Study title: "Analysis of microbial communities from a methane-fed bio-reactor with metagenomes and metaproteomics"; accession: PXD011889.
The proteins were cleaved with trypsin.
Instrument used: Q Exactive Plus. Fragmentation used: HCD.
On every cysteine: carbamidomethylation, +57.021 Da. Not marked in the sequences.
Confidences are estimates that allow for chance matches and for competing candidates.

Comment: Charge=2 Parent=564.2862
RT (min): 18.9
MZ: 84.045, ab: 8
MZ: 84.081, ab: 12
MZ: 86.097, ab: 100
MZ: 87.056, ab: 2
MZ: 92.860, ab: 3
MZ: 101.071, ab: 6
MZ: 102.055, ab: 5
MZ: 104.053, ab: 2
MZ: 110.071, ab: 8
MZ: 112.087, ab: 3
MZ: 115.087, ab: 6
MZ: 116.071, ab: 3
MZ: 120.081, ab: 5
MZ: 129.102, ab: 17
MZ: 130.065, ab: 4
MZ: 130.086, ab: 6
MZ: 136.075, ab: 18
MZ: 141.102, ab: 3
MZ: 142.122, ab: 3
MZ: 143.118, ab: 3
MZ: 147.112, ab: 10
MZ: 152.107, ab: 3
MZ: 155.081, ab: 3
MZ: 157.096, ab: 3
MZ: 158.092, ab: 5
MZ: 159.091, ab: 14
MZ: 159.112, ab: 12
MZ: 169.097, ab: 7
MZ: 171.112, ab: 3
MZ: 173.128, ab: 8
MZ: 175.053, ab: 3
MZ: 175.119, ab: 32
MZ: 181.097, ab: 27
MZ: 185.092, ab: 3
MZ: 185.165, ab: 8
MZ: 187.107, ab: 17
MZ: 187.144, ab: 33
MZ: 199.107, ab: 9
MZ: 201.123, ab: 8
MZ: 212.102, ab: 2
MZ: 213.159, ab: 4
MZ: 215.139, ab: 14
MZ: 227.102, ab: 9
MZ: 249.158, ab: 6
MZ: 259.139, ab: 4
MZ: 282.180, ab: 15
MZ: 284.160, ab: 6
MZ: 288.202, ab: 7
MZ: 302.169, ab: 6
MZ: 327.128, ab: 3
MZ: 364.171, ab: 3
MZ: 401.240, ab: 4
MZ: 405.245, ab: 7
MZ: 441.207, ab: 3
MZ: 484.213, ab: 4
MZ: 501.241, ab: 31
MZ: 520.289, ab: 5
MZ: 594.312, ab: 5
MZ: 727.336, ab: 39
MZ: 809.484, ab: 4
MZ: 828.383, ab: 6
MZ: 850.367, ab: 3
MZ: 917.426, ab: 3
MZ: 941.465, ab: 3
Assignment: VSLTPEPGGDR (98%)
PTMs: none; Formula: C47H78N14O18; Precursor error: -3.5 ppm; Intensity explained: 68%; Backbone bonds with an ion: 5 of 10; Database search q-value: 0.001; Measured neutral mass: 1126.558 Da; Order not shown by the fragments: V1-S2, P5-E6, P7-D10
What each peak is: 84.045 is imm. E-H2O, 86.097 is imm. L/I, 102.055 is imm. E, 112.087 is imm. R-NH3, 155.081 is int(PG), 158.092 is y1-NH3, 159.112 is a2, 169.097 is b2-H2O, 171.112 is int(TP-CO), 173.128 is int(SL-CO), 175.119 is y1, 181.097 is int(TP-H2O), 187.107 is b2, 187.144 is int(LT-CO), 199.107 is int(TP), 201.123 is int(SL), 212.102 is int(PGG), 215.139 is int(LT), 227.102 is int(PE), 282.180 is b3-H2O, 284.160 is int(SLT-H2O), 302.169 is int(SLT), 327.128 is int(PGGD), 364.171 is y7^2, 401.240 is b4, 484.213 is y5-NH3, 501.241 is y5, 727.336 is y7, 828.383 is y8, 941.465 is y9